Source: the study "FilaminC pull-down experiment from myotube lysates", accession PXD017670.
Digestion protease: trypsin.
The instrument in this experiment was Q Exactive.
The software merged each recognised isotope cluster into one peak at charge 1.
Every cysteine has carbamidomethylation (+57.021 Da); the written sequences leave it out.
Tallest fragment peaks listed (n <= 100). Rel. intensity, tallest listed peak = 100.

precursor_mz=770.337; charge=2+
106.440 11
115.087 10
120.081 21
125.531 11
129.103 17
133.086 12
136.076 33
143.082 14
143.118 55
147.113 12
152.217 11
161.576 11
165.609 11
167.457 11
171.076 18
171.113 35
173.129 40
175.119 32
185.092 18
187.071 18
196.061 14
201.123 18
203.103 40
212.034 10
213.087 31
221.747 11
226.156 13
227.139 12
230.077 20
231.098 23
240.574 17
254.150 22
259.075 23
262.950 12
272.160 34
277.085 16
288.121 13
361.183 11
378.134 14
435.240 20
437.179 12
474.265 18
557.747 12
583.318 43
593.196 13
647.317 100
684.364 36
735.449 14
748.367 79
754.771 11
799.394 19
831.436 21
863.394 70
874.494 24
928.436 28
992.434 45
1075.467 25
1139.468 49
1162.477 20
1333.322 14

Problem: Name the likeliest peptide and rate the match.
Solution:
1) GLTEM(ox)EDTPDM(ox)LR - very strong, 99%

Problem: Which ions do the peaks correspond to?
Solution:
647.317,y5
748.367,y6
863.394,y7
143.118,a2
1139.468,y9
992.434,y8
583.318,y5-CH4SO
684.364,y6-CH4SO
171.113,b2
272.160,b3
175.119,y1
928.436,y8-CH4SO
1075.467,y9-CH4SO
254.150,b3-H2O
435.240,y3
799.394,y7-CH4SO
378.134,internal TEM(ox)

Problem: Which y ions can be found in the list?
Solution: y1, y3, y5, y6, y7, y8 and y9.

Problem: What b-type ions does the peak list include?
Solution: b2 and b3.

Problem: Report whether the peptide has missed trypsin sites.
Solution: None present.

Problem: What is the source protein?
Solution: Nebulin (NEB, P20929, Homo sapiens), residues 7687 to 7699; it is shared, with other genes numbering 2.